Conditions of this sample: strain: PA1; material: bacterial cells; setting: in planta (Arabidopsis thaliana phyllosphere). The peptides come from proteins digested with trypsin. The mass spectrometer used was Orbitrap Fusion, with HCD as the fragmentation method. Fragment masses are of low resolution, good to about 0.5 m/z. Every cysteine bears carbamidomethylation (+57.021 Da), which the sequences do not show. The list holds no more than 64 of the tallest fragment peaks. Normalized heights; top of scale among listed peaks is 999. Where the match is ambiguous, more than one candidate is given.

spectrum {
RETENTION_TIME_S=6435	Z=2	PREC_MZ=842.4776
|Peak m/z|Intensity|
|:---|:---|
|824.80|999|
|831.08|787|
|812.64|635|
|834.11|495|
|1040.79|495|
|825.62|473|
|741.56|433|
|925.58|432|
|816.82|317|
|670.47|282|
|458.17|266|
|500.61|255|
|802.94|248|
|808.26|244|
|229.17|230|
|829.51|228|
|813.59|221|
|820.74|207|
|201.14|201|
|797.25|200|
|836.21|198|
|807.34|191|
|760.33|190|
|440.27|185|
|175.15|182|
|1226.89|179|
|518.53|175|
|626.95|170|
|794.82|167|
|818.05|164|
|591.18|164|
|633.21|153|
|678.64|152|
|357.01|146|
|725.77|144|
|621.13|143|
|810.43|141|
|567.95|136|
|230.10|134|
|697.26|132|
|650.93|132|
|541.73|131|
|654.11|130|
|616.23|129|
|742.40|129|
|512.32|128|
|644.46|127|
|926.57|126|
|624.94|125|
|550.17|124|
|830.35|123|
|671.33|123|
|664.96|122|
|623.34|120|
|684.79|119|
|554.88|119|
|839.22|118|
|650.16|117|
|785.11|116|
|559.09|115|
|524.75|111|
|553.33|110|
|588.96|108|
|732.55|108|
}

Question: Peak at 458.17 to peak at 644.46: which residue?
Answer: The spacing of 186.29 matches tryptophan (W), whose residue mass is 186.08.

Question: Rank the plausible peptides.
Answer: DLQTWDIAAGIILVR
Estimated probability: 99%
Next best: none in contention

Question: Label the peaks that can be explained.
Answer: {"y1": 175.15, "y4": 500.61, "y6": 670.47, "y7": 741.56, "y8": 812.64, "y9": 925.58, "y10": 1040.79, "y11": 1226.89, "y14 2+": 785.11, "b2": 229.17, "b4": 458.17, "b5": 644.46, "b4-H2O": 440.27, "a2": 201.14, "a5": 616.23, "y6 13C": 671.33, "y8 13C": 813.59, "y9 13C": 926.57}

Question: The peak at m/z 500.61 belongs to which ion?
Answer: Ion: y4. m/z: 500.61. Corresponds to the last 4 residues (ILVR), charge 1+.

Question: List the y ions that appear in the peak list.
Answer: y1, y4, y6, y7, y8, y9, y10, y11 and y14.